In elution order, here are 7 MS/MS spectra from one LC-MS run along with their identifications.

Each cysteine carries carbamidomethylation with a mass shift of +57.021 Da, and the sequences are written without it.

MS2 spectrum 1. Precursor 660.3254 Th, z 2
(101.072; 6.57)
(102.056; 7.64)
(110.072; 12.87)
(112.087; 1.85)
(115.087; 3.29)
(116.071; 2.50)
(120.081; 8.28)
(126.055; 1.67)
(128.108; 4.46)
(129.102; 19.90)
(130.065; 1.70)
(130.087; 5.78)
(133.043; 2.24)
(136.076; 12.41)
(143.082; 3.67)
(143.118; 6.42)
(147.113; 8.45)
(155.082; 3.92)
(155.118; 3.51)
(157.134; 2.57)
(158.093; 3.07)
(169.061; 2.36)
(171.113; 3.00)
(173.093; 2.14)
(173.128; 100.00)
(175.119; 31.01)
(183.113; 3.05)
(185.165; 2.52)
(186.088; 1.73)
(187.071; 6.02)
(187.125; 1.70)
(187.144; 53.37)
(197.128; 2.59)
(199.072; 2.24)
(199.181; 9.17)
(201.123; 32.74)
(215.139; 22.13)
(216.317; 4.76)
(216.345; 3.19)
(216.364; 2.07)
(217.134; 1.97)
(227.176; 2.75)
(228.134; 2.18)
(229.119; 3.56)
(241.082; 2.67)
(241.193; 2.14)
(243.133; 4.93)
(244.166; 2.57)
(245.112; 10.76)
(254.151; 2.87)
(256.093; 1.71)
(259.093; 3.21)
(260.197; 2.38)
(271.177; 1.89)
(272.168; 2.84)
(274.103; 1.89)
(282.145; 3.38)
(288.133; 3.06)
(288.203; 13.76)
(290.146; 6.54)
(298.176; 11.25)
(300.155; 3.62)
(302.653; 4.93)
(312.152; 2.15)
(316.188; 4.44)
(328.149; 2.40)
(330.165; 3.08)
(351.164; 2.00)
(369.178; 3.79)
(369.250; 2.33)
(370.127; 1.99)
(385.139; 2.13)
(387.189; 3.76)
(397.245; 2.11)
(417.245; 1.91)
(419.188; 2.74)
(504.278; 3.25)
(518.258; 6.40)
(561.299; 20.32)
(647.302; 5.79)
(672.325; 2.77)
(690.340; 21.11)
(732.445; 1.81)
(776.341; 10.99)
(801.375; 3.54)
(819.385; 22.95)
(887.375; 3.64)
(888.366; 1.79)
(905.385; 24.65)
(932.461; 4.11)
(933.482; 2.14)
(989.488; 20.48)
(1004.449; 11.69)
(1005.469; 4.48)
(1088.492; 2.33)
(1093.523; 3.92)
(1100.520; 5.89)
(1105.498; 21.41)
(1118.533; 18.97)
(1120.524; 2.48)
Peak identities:
ion	m/z
imm(E)	102.056
imm(R-17)	112.087
int(GL-28)	143.118
y1-17	158.093
int(EG-18)	169.061
int(GL)	171.113
a2	173.128
y1	175.119
b2-18	183.113
int(EG)	187.071
b2	201.123
int(IE-28)	215.139
int(EE-18)	241.082
int(IE)	243.133
int(EGS-18)	256.093
int(EE)	259.093
y2-17	271.177
int(EGS)	274.103
int(IEG-18)	282.145
y2	288.203
int(IEG)	300.155
b3-18	312.152
b3	330.165
b4-18	369.178
b4	387.189
y3	417.245
y4	504.278
y5	561.299
y6-18	672.325
y6	690.340
y7-18	801.375
y7	819.385
y8	932.461
y9	989.488
y10-18	1100.520
y10	1118.533
Peptide: SIEGLEEGSEIR selected as M+1 (90%)
Bond coverage: 10 of 11

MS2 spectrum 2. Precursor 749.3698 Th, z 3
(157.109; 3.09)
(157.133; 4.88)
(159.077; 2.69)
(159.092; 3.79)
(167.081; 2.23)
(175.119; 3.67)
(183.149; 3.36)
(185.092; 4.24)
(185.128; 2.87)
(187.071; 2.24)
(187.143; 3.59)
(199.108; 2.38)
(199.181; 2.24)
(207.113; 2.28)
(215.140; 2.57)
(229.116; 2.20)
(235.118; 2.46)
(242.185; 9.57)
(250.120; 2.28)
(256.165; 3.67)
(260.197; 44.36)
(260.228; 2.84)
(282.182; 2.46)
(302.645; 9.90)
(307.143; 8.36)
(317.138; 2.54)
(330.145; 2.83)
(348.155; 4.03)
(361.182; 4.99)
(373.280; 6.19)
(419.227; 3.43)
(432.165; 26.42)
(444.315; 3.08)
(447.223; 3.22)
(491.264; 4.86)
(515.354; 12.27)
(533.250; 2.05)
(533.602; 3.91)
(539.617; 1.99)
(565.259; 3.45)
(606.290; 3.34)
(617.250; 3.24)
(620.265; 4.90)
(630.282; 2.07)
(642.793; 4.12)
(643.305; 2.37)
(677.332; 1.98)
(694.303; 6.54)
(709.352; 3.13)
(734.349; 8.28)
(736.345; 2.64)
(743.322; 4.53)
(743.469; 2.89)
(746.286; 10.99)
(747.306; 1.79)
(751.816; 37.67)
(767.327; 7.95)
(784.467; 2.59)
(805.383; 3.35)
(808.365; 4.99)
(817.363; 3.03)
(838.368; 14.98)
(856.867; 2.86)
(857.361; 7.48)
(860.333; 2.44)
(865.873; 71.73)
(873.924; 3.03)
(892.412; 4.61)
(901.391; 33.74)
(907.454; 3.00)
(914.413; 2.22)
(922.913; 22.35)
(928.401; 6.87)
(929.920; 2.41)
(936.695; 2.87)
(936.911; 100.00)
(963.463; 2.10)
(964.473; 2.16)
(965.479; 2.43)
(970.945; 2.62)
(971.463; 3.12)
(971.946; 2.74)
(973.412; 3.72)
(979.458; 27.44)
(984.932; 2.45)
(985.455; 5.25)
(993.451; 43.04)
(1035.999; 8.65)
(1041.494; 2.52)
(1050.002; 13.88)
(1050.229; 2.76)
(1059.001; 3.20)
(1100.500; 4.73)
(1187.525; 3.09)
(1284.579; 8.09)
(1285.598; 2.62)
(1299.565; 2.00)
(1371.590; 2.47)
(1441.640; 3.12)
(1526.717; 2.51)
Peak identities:
ion	m/z
int(AI-28)	157.133
int(EG-28)	159.077
int(AI)	185.128
int(EG)	187.071
y3(2+)	187.143
int(DI)	229.116
y2-18	242.185
int(AAI)	256.165
y2	260.197
b2	317.138
y3	373.280
b3	432.165
y4	444.315
y5	515.354
b10(2+)	565.259
b5	617.250
b12(2+)	694.303
y7	743.469
b6	746.286
b13(2+)	751.816
b14(2+)	808.365
b15-18(2+)	856.867
b15-17(2+)	857.361
b8	860.333
b15(2+)	865.873
b16(2+)	901.391
b17-17(2+)	928.401
b17(2+)	936.911
b9	973.412
b18-17(2+)	984.932
b18(2+)	993.451
y19-18(2+)	1035.999
b19(2+)	1050.002
Peptide: RCDGQEGGLREEDIDAAILK selected as M+1 (99%)
Bond coverage: 15 of 19

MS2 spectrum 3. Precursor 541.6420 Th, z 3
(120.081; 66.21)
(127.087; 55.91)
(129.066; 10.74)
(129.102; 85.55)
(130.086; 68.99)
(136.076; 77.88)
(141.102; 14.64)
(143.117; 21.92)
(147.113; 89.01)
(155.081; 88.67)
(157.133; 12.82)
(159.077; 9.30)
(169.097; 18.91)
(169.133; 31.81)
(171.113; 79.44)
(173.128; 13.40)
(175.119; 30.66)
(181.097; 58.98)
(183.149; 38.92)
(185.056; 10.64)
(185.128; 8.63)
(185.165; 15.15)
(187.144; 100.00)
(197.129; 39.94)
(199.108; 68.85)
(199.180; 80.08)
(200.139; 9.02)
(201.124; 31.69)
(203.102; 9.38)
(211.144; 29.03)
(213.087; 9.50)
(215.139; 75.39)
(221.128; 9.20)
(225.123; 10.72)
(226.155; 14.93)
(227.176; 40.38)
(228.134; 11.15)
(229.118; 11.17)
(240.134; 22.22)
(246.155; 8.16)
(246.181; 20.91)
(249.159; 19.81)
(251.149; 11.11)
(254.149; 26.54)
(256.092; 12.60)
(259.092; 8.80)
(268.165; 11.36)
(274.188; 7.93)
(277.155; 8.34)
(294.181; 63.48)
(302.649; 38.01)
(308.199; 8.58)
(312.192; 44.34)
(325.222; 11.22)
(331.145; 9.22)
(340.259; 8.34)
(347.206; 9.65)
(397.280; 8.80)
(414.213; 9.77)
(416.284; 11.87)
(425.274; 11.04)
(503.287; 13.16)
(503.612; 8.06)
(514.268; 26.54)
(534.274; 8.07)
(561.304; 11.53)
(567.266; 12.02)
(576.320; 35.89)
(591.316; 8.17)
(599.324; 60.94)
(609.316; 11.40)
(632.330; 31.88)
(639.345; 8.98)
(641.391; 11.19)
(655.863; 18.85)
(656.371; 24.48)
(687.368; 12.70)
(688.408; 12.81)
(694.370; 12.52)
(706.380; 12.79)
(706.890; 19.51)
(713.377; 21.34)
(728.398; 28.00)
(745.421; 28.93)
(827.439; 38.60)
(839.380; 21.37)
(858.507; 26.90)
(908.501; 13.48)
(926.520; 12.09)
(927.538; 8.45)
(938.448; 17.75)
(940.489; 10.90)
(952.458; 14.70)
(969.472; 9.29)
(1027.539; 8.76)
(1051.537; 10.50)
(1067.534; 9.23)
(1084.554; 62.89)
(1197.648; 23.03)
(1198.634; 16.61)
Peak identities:
ion	m/z
y1-18	129.102
y1-17	130.086
y1	147.113
a2	183.149
b2	211.144
y2	246.181
b3-18	294.181
b3	312.192
int(CGL)	331.145
a4	397.280
y7(2+)	414.213
y4	416.284
b4	425.274
y14(3+)	503.612
y9(2+)	514.268
y10-17(2+)	534.274
y5	576.320
y11(2+)	599.324
b12(2+)	632.330
y12(2+)	655.863
y12(2+) isotope	656.371
y13(2+)	706.380
y6	713.377
y8	940.489
y9	1027.539
y10-17	1067.534
y10	1084.554
y11	1197.648
Peptide: IPTIIGSLNHCGLVK selected as M+1 (99%)
Bond coverage: 14 of 14

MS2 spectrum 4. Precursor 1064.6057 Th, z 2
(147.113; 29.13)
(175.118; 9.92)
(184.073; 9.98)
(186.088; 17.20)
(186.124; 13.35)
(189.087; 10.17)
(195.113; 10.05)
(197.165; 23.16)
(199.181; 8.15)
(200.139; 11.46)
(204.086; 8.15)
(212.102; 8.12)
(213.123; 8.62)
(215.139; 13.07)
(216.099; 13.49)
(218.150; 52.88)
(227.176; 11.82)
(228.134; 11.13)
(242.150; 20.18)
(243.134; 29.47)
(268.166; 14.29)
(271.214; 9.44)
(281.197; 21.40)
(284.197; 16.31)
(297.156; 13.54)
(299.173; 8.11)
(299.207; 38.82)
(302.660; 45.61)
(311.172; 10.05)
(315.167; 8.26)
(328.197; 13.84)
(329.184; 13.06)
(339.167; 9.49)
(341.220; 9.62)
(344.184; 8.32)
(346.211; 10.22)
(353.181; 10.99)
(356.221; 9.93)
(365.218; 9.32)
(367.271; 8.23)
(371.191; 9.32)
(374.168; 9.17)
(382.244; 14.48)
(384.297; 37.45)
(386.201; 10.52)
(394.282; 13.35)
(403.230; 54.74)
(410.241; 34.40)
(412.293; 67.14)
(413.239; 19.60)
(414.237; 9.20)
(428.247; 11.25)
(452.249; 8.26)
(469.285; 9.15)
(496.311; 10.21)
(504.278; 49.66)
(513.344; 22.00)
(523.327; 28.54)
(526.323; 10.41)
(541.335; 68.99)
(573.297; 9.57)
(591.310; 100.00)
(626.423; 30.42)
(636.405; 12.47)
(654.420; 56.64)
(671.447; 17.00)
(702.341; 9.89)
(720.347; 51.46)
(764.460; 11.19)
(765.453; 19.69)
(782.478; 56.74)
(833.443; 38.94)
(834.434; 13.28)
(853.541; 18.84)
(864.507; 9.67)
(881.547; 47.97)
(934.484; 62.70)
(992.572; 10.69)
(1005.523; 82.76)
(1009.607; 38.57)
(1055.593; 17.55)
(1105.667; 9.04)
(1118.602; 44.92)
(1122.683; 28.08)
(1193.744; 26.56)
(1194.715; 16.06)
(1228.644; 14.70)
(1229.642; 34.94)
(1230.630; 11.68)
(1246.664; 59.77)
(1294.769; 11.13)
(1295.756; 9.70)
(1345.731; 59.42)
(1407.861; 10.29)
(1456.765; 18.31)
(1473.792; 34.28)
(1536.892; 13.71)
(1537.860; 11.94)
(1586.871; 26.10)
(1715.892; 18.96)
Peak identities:
ion	m/z
y1	147.113
int(GQ)	186.088
b2	186.124
int(ST)	189.087
int(LL-28)	199.181
y2-18	200.139
int(TL)	215.139
y2	218.150
int(LL)	227.176
int(QV)	228.134
int(LQ)	242.150
int(LE)	243.134
a3	271.214
b3-18	281.197
int(GLL)	284.197
b3	299.207
y3-18	328.197
y3-17	329.184
int(LQV)	341.220
int(TLE)	344.184
y3	346.211
int(ELQ-18)	353.181
int(LLE)	356.221
int(ELQ)	371.191
int(STGQ)	374.168
a4	384.297
y4-17	386.201
b4-18	394.282
y4	403.230
b4	412.293
int(GLLE)	413.239
int(QLAT)	414.237
y5	504.278
b5-18	523.327
b5	541.335
y6-18	573.297
y6	591.310
a6	626.423
b6-18	636.405
b6	654.420
y7-18	702.341
y7	720.347
b7-18	764.460
b7-17	765.453
b7	782.478
y8	833.443
b8-17	864.507
b8	881.547
y9	934.484
b9-17	992.572
y10	1005.523
b9	1009.607
prec-17(2+)	1055.593
b10-17	1105.667
y11	1118.602
b10	1122.683
y12-18	1228.644
y12-17	1229.642
y12	1246.664
b12	1294.769
y13	1345.731
b13	1407.861
y14-17	1456.765
y14	1473.792
b14	1536.892
y15	1586.871
Peptide: KGLLELQVQLATLESTGQAK selected as M+1 (99%)
Bond coverage: 18 of 19

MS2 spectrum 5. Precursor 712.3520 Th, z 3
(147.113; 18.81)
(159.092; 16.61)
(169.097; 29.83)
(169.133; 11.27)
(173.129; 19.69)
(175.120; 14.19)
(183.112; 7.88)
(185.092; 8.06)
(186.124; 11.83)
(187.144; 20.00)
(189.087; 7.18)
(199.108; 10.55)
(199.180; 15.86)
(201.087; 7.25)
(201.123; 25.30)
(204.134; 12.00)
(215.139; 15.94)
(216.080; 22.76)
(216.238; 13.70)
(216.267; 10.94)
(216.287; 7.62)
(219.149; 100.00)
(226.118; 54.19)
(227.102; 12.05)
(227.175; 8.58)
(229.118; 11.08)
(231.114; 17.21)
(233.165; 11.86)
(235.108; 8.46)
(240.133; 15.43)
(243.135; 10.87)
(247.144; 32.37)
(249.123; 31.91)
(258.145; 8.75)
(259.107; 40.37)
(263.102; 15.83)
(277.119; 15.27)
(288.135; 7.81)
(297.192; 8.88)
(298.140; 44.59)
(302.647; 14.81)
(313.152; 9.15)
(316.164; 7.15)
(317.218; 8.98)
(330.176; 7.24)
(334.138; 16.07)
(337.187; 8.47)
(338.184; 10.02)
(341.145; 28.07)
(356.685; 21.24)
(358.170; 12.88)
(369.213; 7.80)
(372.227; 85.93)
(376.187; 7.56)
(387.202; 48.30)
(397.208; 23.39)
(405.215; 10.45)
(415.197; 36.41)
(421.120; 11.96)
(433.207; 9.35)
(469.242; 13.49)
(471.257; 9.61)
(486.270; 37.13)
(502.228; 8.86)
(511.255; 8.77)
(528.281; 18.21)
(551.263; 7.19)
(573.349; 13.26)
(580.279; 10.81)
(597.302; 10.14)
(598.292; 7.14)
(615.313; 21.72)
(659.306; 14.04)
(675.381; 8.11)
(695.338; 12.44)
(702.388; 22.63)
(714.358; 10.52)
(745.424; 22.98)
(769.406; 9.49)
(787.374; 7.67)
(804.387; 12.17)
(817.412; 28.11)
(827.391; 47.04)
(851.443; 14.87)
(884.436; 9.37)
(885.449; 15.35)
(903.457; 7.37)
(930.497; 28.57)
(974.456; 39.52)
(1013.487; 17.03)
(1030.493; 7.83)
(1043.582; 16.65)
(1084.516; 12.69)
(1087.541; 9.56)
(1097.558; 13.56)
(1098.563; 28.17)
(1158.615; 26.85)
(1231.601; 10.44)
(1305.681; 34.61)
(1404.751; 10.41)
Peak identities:
ion	m/z
y1	147.113
a2	249.123
y2-17	258.145
b2-18	259.107
b2	277.119
b3	334.138
int(PEN)	341.145
y6(2+)	356.685
int(SGNV)	358.170
y3	372.227
int(LFD)	376.187
a4	405.215
b4-18	415.197
b4	433.207
y4-17	469.242
y4	486.270
b5-18	528.281
y5-18	597.302
y5-17	598.292
y5	615.313
y6-17	695.338
b8-17	787.374
b8	804.387
y7	827.391
b9-18	885.449
b9	903.457
y8	974.456
b11-17	1030.493
y9	1087.541
y11	1231.601
Peptide: EFGVLSGNVGSLFDPENPQK selected as M+1 (99%)
Bond coverage: 13 of 19

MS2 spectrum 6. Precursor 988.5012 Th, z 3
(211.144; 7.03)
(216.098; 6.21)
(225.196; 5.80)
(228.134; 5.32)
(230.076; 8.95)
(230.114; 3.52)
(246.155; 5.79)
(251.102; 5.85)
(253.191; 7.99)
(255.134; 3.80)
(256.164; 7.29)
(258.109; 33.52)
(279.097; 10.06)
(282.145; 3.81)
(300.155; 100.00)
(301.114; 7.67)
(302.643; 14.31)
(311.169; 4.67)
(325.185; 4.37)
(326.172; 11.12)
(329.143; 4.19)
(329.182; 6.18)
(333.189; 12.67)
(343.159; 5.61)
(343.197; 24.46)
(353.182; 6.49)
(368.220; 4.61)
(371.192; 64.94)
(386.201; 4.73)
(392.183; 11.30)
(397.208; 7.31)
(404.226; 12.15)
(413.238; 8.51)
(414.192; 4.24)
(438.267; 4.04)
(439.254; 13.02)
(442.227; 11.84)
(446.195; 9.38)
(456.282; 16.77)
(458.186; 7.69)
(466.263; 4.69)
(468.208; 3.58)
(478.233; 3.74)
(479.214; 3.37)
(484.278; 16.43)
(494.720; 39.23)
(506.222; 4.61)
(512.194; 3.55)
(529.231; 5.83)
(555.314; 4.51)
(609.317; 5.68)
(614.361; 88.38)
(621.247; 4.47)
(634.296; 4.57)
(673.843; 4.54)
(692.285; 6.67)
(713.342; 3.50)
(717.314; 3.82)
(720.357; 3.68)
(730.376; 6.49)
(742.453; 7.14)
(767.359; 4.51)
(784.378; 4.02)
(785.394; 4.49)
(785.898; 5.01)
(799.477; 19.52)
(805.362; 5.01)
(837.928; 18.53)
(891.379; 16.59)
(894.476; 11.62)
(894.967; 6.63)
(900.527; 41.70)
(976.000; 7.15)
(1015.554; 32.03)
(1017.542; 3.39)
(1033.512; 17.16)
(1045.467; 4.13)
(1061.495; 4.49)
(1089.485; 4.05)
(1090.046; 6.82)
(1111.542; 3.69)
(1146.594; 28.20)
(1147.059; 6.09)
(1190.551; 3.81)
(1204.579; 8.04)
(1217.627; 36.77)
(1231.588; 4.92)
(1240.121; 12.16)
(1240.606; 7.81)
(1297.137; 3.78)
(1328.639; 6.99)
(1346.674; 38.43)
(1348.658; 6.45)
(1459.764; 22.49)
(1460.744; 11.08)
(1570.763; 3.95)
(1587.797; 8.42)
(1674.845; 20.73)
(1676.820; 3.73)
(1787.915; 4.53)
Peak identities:
ion	m/z
int(PL)	211.144
int(SQ)	216.098
int(NI)	228.134
int(DN)	230.076
int(ASA)	230.114
y2	246.155
int(DY-28)	251.102
int(ALA)	256.164
int(ADA)	258.109
int(DY)	279.097
b3-18	282.145
b3	300.155
int(ADN)	301.114
int(LSQ-18)	311.169
int(LSQ)	329.182
y3	333.189
int(DNI)	343.159
a4	343.197
b4-18	353.182
b4	371.192
int(IDY)	392.183
y4	404.226
int(QLEA)	442.227
a5	456.282
int(DNID)	458.186
b5-18	466.263
int(DYLS)	479.214
b5	484.278
int(NIDY)	506.222
b6	555.314
y12(2+)	609.317
y6	614.361
y13(2+)	673.843
y14(2+)	730.376
y7	742.453
b8-17	767.359
b8	784.378
y15-18(2+)	785.394
y15-17(2+)	785.898
y8	799.477
y16(2+)	837.928
y17(2+)	894.476
y9	900.527
y18(2+)	976.000
y10	1015.554
y19(2+)	1033.512
y20(2+)	1090.046
y11	1146.594
y22(2+)	1204.579
y12	1217.627
y23-17(2+)	1231.588
y23(2+)	1240.121
y13	1346.674
y14	1459.764
y15	1587.797
y16	1674.845
y17	1787.915
Peptide: LADALADNIDYLSQLEAMDTGKPLASAR selected as M+1 (99%)
Bond coverage: 22 of 27

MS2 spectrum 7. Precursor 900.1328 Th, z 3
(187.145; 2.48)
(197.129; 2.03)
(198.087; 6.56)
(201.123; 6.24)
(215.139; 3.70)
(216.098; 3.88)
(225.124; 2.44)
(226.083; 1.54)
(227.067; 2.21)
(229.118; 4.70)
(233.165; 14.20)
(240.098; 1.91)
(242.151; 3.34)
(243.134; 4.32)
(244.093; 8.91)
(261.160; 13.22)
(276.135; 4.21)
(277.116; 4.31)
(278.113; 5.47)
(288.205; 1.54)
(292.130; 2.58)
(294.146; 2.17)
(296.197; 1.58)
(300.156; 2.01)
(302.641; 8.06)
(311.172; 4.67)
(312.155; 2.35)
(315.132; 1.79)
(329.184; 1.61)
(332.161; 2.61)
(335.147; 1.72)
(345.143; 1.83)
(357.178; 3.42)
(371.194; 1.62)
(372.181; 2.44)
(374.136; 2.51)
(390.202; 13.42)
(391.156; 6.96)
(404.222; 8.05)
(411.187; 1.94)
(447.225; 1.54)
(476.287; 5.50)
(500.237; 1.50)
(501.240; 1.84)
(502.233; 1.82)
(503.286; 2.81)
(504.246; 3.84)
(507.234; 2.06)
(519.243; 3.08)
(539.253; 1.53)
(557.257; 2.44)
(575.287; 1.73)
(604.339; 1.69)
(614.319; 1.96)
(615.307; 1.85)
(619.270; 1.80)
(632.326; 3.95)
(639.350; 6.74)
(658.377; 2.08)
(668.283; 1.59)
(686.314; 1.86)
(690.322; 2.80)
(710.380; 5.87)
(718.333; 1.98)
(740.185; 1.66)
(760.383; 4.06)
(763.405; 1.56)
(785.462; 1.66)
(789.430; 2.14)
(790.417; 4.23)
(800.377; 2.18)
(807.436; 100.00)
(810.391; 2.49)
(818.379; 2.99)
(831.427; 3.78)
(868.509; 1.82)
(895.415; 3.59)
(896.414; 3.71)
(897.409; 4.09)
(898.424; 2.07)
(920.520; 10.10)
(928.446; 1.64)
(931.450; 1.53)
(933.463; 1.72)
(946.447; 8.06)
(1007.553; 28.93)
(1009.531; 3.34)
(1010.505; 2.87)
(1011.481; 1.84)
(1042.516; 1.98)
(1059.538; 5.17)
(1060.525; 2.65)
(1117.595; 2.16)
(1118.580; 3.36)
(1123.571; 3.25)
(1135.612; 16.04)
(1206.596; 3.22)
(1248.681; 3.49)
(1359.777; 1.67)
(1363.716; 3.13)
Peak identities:
ion	m/z
int(TI-28)	187.145
int(TI-18)	197.129
int(QS-18)	198.087
int(SL)	201.123
int(TI)	215.139
int(QS)	216.098
int(EL-18)	225.124
int(DL)	229.118
a2	233.165
int(LQ)	242.151
int(EL)	243.134
int(QD)	244.093
b2	261.160
int(FQ)	276.135
int(FE)	277.116
y2	288.205
int(ADL)	300.156
y5-18(2+)	311.172
int(QAD)	315.132
int(LQS)	329.184
int(PAY)	332.161
int(QDL)	357.178
int(LEQ)	371.194
b3	390.202
y7(2+)	404.222
int(ADLF)	447.225
y4	476.287
int(ELEQ)	500.237
int(ELEQ) isotope	501.240
b4	503.286
int(DLFQ)	504.246
int(FELE)	519.243
b5-18	614.319
b5	632.326
y5	639.350
y6	710.380
b6	760.383
y7-18	789.430
y7-17	790.417
y7	807.436
b7	831.427
y8	920.520
b8-18	928.446
b8	946.447
y9	1007.553
b9-17	1042.516
b9	1059.538
y10-18	1117.595
y10-17	1118.580
y10	1135.612
b10	1206.596
y11	1248.681
y12	1363.716
Peptide: LFELEQADLFQDLQSLPAYSTIR selected as M+1 (99%)
Bond coverage: 19 of 22

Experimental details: The biological material was derived from Echinococcus multilocularis. Sample details: material: metacestode vesicle tissue; method: nanoLC C18, Q Exactive, data-dependent label-free. The digesting enzyme was trypsin. Fragmentation type: HCD.